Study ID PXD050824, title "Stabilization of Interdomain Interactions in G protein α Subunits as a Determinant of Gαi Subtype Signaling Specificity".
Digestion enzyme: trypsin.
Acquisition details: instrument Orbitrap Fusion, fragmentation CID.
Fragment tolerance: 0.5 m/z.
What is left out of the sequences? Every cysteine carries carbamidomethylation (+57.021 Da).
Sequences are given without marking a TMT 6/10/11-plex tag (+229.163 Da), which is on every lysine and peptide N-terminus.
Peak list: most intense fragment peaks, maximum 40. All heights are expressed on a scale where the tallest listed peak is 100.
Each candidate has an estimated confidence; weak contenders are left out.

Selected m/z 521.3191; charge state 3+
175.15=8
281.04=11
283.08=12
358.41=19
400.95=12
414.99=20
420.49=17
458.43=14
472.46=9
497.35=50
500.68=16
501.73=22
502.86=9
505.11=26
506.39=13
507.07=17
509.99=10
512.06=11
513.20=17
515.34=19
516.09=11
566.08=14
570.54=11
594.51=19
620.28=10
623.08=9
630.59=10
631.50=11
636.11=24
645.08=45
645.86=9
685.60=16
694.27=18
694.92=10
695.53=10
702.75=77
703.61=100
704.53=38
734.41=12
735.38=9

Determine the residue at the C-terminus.
R = arginine.

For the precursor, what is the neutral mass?
From (m/z − 1.00728) × 3 we get 1560.935 Da.

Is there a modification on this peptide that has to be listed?
No.

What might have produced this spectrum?
1) KQLSSQGTVR (confidence 0.99)

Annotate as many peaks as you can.
- 175.15: y1
- 281.04: y5^2
- 458.43: b4^2
- 501.73: b5^2
- 566.08: b6^2
- 594.51: b7^2
- 645.08: b8^2
- 685.60: b9-H2O^2
- 734.41: y7